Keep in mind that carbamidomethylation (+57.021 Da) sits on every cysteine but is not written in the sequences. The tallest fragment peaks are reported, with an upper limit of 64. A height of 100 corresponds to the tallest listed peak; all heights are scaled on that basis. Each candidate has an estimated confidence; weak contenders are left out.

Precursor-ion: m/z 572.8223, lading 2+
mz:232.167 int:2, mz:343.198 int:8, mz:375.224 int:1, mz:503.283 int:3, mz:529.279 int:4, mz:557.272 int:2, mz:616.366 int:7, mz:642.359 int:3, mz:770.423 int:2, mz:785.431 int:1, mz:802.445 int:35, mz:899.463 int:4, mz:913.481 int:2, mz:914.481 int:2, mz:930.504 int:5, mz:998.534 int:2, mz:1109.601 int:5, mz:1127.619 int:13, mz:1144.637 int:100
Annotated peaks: 375.224 = y3; 503.283 = y4; 616.366 = y5; 802.445 = y6; 930.504 = y7; 343.198 = b2; 529.279 = b3; 642.359 = b4; 770.423 = b5; 899.463 = b6; 998.534 = b7; 913.481 = y7-NH3; 1144.637 = precursor; 557.272 = internal WLQE
Candidate: K(hib)QWLQEVK
Conf.: 0.90
Modified residues: hydroxyisobutyrylation on K1 | Chemical formula: C53H85N13O15 | Error: +1.1 ppm | Share of listed intensity explained: 88% | Cleavages seen: 7 of 7 | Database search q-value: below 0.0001 | Observed mass: 1143.630 Da | Residues the ladder does not order: none

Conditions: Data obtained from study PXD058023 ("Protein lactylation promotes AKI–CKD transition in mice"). Taxonomy: Mus musculus. Sample details: material: kidney. enzyme=trypsin. Instrument of acquisition: timsTOF Pro. Note that fragments of known charge are reported as if singly charged.